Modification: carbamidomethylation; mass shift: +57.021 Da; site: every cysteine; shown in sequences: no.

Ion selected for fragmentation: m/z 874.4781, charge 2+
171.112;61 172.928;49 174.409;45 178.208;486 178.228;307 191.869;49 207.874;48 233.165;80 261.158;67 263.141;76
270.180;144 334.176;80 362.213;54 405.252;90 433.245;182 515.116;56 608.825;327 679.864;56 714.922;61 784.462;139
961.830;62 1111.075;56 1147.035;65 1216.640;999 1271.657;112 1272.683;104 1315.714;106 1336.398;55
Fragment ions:
1216.640	y11
608.825	y11++
1315.714	y12
171.112	b2
270.180	b3
433.245	b4
405.252	a4
263.141	int. VY
334.176	int. AVY
Possible identities:
1. VAVYVPGSK[+114.0429]GAPSFVR - probable
Mods: a diglycine remnant of ubiquitin on K9
Precursor error: -0.0 ppm
Cleavages seen: 4 of 15
From protein: Eukaryotic translation initiation factor 2A (EIF2A, Q9BY44)
Protein's organism: Homo sapiens
Observed mass: 1746.942 Da

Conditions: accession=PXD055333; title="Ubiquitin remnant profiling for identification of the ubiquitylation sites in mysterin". Sample source (organism): Homo sapiens. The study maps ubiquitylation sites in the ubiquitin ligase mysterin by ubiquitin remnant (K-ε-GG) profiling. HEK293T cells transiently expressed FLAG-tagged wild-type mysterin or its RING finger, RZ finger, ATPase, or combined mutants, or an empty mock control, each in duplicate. Conditions of this sample: strain: HEK293T; material: cells; genotype: mysterin RING finger mutant (H4014N) overexpression; extract: K-ε-GG ubiquitin remnant peptide enrichment. Digestion: trypsin. Data were collected with HCD fragmentation on Orbitrap Fusion Lumos.